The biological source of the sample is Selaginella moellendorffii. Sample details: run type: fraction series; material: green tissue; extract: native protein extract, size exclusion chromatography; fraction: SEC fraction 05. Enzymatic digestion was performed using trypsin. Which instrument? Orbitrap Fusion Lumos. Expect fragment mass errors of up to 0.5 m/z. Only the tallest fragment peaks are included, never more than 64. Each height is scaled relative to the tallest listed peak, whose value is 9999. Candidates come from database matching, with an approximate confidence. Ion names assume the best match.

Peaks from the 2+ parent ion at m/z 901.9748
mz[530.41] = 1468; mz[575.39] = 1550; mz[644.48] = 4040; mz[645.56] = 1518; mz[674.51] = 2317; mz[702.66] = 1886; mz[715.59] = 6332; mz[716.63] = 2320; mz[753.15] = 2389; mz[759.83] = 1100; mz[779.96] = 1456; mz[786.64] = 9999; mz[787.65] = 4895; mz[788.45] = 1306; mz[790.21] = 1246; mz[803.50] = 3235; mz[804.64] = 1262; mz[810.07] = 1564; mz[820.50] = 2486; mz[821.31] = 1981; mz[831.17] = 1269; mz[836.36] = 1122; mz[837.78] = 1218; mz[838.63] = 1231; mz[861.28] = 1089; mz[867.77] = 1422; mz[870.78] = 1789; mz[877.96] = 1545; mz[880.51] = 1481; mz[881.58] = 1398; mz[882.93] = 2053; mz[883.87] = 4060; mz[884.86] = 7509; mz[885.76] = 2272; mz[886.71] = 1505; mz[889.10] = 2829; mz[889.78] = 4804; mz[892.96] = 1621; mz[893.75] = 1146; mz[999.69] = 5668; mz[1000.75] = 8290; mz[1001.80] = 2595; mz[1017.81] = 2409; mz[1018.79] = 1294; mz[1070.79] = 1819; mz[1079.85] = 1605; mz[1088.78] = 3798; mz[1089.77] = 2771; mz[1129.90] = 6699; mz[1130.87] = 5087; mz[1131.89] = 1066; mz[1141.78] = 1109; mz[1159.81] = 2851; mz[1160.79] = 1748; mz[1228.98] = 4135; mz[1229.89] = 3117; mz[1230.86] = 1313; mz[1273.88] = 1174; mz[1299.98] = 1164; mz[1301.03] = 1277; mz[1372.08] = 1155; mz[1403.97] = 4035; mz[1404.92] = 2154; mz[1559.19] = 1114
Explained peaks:
530.41 y5
575.39 b6
644.48 y6
645.56 y6 M+1
674.51 b7
715.59 y7
716.63 y7 M+1
759.83 y15(2+)
786.64 y8
787.65 y8 M+1
803.50 b8
804.64 b8 M+1
892.96 precursor-H2O(2+)
999.69 b10-H2O
1000.75 y10
1001.80 y10 M+1
1017.81 b10
1018.79 b10 M+1
1070.79 b11-H2O
1088.78 b11
1089.77 b11 M+1
1129.90 y11
1130.87 y11 M+1
1141.78 b12-H2O
1159.81 b12
1160.79 b12 M+1
1228.98 y12
1229.89 y12 M+1
1273.88 b13
1299.98 y13
Peptide: DGIM(+15.99)AAVETIAANGNIVK (confidence 90%)
PTMs: oxidation on M4 | Mass error: +5.9 ppm | Bond coverage: 9 of 17 | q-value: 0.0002 | Observed mass: 1801.935 Da